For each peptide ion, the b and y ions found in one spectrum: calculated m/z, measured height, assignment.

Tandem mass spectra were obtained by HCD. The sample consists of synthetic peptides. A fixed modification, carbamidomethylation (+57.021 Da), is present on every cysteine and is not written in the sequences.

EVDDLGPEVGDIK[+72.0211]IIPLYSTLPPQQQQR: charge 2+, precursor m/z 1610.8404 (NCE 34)
Mz 175.1190, height 428, ann y1 | Mz 229.1183, height 249, ann b2 | Mz 431.2361, height 386, ann y3 | Mz 459.1722, height 251, ann b4 | Mz 559.2947, height 349, ann y4 | Mz 726.3304, height 236, ann b7 | Mz 784.4060, height 691, ann y6 | Mz 855.3730, height 336, ann b8 | Mz 881.4588, height 9999, ann y7 | Mz 954.4415, height 416, ann b9 |
Mz 994.5428, height 553, ann y8 | Mz 1095.5906, height 704, ann y9 | Mz 1182.6226, height 994, ann y10 | Mz 1345.6859, height 390, ann y11 | Mz 1439.6901, height 216, ann b13 | Mz 1555.8228, height 4851, ann y13 | Mz 1668.9067, height 1238, ann y14 | Mz 1781.9908, height 433, ann y15

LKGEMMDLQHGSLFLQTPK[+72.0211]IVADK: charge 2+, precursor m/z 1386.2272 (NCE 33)
Mz 147.1128, height 1299, ann y1 | Mz 262.1397, height 3857, ann y2 | Mz 333.1768, height 3371, ann y3 | Mz 432.2453, height 7729, ann y4 | Mz 545.3293, height 3593, ann y5 | Mz 842.4982, height 9999, ann y7 | Mz 943.5459, height 3645, ann y8 | Mz 1046.5009, height 2195, ann b9 | Mz 1183.5598, height 4787, ann b10 | Mz 1240.5813, height 1794, ann b11 |
Mz 1327.6133, height 1629, ann b12 | Mz 1440.6974, height 1918, ann b13 | Mz 1700.8499, height 2033, ann b15

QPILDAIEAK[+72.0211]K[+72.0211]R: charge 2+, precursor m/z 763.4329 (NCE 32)
Mz 175.1190, height 9999, ann y1 | Mz 226.1186, height 1009, ann b2 | Mz 339.2027, height 231, ann b3 | Mz 375.2350, height 1324, ann y2 | Mz 575.3511, height 239, ann y3 | Mz 594.3351, height 289, ann y9^2 | Mz 646.3882, height 3571, ann y4 | Mz 751.4349, height 349, ann b7 | Mz 775.4308, height 6352, ann y5 | Mz 888.5149, height 1642, ann y6 |
Mz 959.5520, height 5483, ann y7 | Mz 1074.5790, height 2473, ann y8 | Mz 1187.6631, height 1488, ann y9 | Mz 1300.7471, height 2695, ann y10 | Mz 1397.7998, height 141, ann y11

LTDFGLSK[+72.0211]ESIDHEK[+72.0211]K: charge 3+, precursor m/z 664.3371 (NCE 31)
Mz 147.1128, height 5703, ann y1 | Mz 215.1390, height 9999, ann b2 | Mz 307.1689, height 571, ann y4^2 | Mz 330.1660, height 4523, ann b3 | Mz 347.2289, height 3847, ann y2 | Mz 464.7404, height 385, ann y7^2 | Mz 476.2715, height 1488, ann y3 | Mz 477.2344, height 568, ann b4 | Mz 534.2559, height 1142, ann b5 | Mz 575.7850, height 146, ann b10^2 |
Mz 613.3304, height 2368, ann y4 | Mz 629.3197, height 2961, ann y9^2 | Mz 647.3399, height 573, ann b6 | Mz 672.8357, height 5844, ann y10^2 | Mz 728.3574, height 3728, ann y5 | Mz 729.3777, height 3383, ann y11^2 | Mz 757.8885, height 8759, ann y12^2 | Mz 831.4227, height 5253, ann y13^2 | Mz 841.4414, height 870, ann y6 | Mz 888.9362, height 4423, ann y14^2 |
Mz 922.9493, height 104, ann b15^2 | Mz 928.4734, height 5004, ann y7 | Mz 939.4600, height 3503, ann y15^2 | Mz 1057.5160, height 3610, ann y8 | Mz 1257.6321, height 1625, ann y9 | Mz 1344.6642, height 2551, ann y10 | Mz 1514.7697, height 373, ann y12 | Mz 1661.8381, height 117, ann y13

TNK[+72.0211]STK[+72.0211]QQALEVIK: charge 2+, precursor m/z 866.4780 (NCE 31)
Mz 147.1128, height 5434, ann y1 | Mz 216.0979, height 3610, ann b2 | Mz 260.1969, height 5122, ann y2 | Mz 359.2653, height 3911, ann y3 | Mz 416.2140, height 9999, ann b3 | Mz 488.3079, height 4624, ann y4 | Mz 503.2460, height 1404, ann b4 | Mz 564.8348, height 704, ann y9^2 | Mz 566.2856, height 1276, ann b9^2 | Mz 601.3920, height 3625, ann y5 |
Mz 604.2937, height 400, ann b5 | Mz 615.3586, height 100, ann y10^2 | Mz 622.8277, height 222, ann b10^2 | Mz 672.4291, height 3042, ann y6 | Mz 687.3490, height 362, ann b11^2 | Mz 758.9327, height 777, ann y12^2 | Mz 793.4252, height 400, ann b13^2 | Mz 800.4876, height 2420, ann y7 | Mz 804.4098, height 1249, ann b6 | Mz 928.5462, height 4689, ann y8 |
Mz 932.4683, height 1217, ann b7 | Mz 1060.5270, height 1048, ann b8 | Mz 1128.6624, height 2585, ann y9 | Mz 1131.5641, height 316, ann b9 | Mz 1229.7100, height 4401, ann y10 | Mz 1316.7421, height 7397, ann y11 | Mz 1373.6907, height 444, ann b11 | Mz 1472.7592, height 145, ann b12 | Mz 1516.8582, height 712, ann y12

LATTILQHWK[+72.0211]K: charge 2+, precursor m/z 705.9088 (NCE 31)
Mz 147.1128, height 8793, ann y1 | Mz 185.1284, height 9999, ann b2 | Mz 286.1761, height 3137, ann b3 | Mz 347.2289, height 3842, ann y2 | Mz 387.2238, height 4777, ann b4 | Mz 399.7165, height 319, ann y5^2 | Mz 456.2585, height 1332, ann y6^2 | Mz 500.3079, height 2024, ann b5 | Mz 512.8005, height 1366, ann y7^2 | Mz 533.3082, height 2651, ann y3 |
Mz 563.3244, height 1826, ann y8^2 | Mz 613.8482, height 5112, ann y9^2 | Mz 649.3668, height 4072, ann y10^2 | Mz 670.3671, height 7128, ann y4 | Mz 798.4257, height 3610, ann y5 | Mz 878.5094, height 1125, ann b8 | Mz 911.5098, height 9628, ann y6 | Mz 1024.5939, height 3698, ann y7 | Mz 1064.5887, height 596, ann b9 | Mz 1125.6415, height 2898, ann y8 |
Mz 1226.6892, height 3713, ann y9 | Mz 1264.7048, height 1049, ann b10 | Mz 1297.7263, height 286, ann y10

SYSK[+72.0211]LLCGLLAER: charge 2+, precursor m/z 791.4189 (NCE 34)
Mz 175.1190, height 6118, ann y1 | Mz 251.1026, height 4575, ann b2 | Mz 304.1616, height 2146, ann y2 | Mz 338.1347, height 762, ann b3 | Mz 375.1987, height 5278, ann y3 | Mz 462.7284, height 182, ann b7^2 | Mz 488.2827, height 4235, ann y4 | Mz 538.2507, height 1566, ann b4 | Mz 601.3668, height 1736, ann y5 | Mz 651.3348, height 1344, ann b5 |
Mz 658.3882, height 9999, ann y6 | Mz 764.4189, height 322, ann b6 | Mz 818.4189, height 180, ann y7

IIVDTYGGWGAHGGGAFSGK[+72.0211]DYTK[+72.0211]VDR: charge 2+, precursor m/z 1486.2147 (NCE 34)
Mz 175.1190, height 8290, ann y1 | Mz 227.1754, height 3188, ann b2 | Mz 290.1459, height 2336, ann y2 | Mz 853.4414, height 9999, ann y6 | Mz 919.9370, height 2942, ann y16^2 | Mz 1225.6060, height 2220, ann y9 | Mz 1312.6379, height 3942, ann y10 | Mz 1644.7864, height 2571, ann y14 | Mz 1701.8079, height 5312, ann y15 | Mz 1838.8668, height 2145, ann y16